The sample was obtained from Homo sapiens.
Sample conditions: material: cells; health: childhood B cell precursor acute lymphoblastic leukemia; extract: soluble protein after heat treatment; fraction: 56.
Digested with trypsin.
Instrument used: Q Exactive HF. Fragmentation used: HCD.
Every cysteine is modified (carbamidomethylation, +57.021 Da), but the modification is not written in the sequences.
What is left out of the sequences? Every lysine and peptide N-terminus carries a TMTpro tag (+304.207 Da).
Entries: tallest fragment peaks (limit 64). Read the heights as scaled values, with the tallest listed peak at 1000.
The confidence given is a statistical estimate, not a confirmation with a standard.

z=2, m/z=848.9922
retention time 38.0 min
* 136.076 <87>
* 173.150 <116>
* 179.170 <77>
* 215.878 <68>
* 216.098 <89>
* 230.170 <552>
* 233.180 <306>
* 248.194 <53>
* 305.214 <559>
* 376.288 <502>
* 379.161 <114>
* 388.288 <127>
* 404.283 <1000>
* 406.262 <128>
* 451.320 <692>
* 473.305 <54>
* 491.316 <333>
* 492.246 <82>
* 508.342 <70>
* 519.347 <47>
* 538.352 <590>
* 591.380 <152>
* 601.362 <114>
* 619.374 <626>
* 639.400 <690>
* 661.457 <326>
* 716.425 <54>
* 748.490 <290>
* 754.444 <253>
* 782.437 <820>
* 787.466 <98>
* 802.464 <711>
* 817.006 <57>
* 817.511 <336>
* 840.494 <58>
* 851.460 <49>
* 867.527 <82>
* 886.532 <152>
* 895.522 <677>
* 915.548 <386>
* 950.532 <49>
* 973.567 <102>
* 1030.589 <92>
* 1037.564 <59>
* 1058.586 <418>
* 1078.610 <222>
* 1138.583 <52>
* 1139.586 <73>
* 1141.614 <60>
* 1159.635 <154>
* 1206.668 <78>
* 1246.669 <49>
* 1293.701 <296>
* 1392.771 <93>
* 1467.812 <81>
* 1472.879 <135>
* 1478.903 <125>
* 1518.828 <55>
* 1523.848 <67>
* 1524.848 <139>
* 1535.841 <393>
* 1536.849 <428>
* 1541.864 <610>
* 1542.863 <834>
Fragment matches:
| m/z | ion |
|---|---|
| 136.076 | Y immonium |
| 216.098 | internal SQ |
| 305.214 | tag ion |
| 376.288 | a1 |
| 379.161 | internal SQY |
| 404.283 | b1 |
| 451.320 | y1 |
| 473.305 | b2-H2O |
| 491.316 | b2 |
| 492.246 | internal SQYL |
| 538.352 | y2 |
| 591.380 | a3 |
| 601.362 | b3-H2O |
| 619.374 | b3 |
| 639.400 | y3 |
| 754.444 | a4 |
| 782.437 | b4 |
| 802.464 | y4 |
| 867.527 | a5 |
| 895.522 | b5 |
| 915.548 | y5 |
| 1030.589 | a6 |
| 1058.586 | b6 |
| 1078.610 | y6 |
| 1141.614 | b7-H2O |
| 1159.635 | b7 |
| 1206.668 | y7 |
| 1246.669 | b8 |
| 1293.701 | y8 |
Best hit: VSQYLYTSK (99%)
Modifications: only the fixed ones; Elemental formula: C66[13C]14H127N13[15N]4O22; Calculated mass: 1695.9693 Da; Share of listed intensity explained: 61%; Cleavages seen: 8 of 8; From protein: Protein diaphanous homolog 1 (DIAPH1, O60610); Residues: 125-133; Species: Homo sapiens